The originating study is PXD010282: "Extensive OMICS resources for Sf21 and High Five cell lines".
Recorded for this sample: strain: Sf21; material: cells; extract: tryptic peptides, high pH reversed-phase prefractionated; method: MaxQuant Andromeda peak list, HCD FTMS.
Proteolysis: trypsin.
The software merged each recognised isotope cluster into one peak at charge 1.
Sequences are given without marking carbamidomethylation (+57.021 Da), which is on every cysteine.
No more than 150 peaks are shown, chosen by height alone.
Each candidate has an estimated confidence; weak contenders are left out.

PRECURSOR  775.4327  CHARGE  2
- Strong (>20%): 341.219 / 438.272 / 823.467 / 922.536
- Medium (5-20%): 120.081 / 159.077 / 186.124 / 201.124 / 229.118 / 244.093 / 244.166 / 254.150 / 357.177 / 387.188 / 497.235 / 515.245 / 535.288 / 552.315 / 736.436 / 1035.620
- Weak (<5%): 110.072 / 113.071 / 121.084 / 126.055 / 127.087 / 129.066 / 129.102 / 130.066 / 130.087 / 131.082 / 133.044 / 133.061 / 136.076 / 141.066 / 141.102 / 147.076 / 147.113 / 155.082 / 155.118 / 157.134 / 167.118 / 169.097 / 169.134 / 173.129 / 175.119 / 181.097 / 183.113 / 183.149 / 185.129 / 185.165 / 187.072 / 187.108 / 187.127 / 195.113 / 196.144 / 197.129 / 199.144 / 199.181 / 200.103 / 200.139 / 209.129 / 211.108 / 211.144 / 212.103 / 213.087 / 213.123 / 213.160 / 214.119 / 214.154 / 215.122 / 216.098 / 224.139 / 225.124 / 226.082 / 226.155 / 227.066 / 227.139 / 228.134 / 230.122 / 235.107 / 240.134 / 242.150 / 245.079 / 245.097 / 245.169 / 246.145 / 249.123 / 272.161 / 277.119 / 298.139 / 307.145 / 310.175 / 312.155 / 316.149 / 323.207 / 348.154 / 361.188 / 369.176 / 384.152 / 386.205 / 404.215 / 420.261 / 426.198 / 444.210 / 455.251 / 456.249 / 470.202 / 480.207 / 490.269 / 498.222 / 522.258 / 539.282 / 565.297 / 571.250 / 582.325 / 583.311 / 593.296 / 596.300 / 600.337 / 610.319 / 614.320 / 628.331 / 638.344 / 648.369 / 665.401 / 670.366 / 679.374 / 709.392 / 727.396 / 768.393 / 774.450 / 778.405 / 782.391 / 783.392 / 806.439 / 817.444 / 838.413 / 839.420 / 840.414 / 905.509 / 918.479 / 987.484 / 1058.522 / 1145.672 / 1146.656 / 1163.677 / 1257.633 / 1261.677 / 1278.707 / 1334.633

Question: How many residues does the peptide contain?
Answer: Peptide length = 15 residues.

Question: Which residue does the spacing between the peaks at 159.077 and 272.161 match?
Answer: A difference of 113.084 is observed; it matches leucine or isoleucine (L/I), residue mass 113.084.

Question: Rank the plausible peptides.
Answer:
1. ASIDQIVSALNPPPK (0.99)

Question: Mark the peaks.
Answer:
  129.102 y(1)-H2O
  130.087 y(1)-NH3
  131.082 a(2)
  141.066 b(2)-H2O
  147.113 y(1)
  157.134 int. AL-CO
  159.077 b(2)
  167.118 int. PP-CO
  169.097 int. VS-H2O
  173.129 int. SI-CO
  183.113 int. SI-H2O
  185.129 int. AL
  185.165 int. IV-CO
  187.108 int. VS
  195.113 int. PP
  200.139 int. LN-CO
  201.124 int. SI
  212.103 int. NP
  213.160 int. IV
  214.154 int. QI-CO
  216.098 int. DQ-CO
  226.155 y(2)-H2O
  227.139 y(2)-NH3
  228.134 int. LN
  229.118 int. ID
  230.122 int. ID isotope
  242.150 int. QI
  244.093 int. DQ
  244.166 y(2)
  245.097 int. DQ isotope
  245.169 y(2) isotope
  254.150 b(3)-H2O
  272.161 b(3)
  298.139 int. SID-H2O
  316.149 int. SID
  323.207 y(3)-H2O
  341.219 y(3)
  357.177 int. IDQ
  369.176 b(4)-H2O
  386.205 int. SALN
  387.188 b(4)
  420.261 y(4)-H2O
  438.272 y(4)
  444.210 int. SIDQ
  456.249 int. DQIV
  497.235 b(5)-H2O
  498.222 b(5)-NH3
  515.245 b(5)
  535.288 y(5)-NH3
  552.315 y(5)
  600.337 a(6)
  610.319 b(6)-H2O
  628.331 b(6)
  648.369 y(6)-NH3
  665.401 y(6)
  709.392 b(7)-H2O
  727.396 b(7)
  736.436 y(7)
  806.439 y(8)-NH3
  823.467 y(8)
  905.509 y(9)-NH3
  922.536 y(9)
  1035.620 y(10)
  1145.672 y(11)-H2O
  1146.656 y(11)-NH3
  1163.677 y(11)
  1261.677 y(12)-NH3
  1278.707 y(12)

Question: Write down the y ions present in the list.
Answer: y1, y2, y3, y4, y5, y6, y7, y8, y9, y10, y11 and y12.

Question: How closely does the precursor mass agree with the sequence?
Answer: Error -0.2 ppm vs. calculated m/z 775.4329.

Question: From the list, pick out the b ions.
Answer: b2, b3, b4, b5, b6 and b7.

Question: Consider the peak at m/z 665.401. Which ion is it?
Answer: m/z 665.401 is labelled y(6), which refers to the last 6 residues (LNPPPK), charge 1+.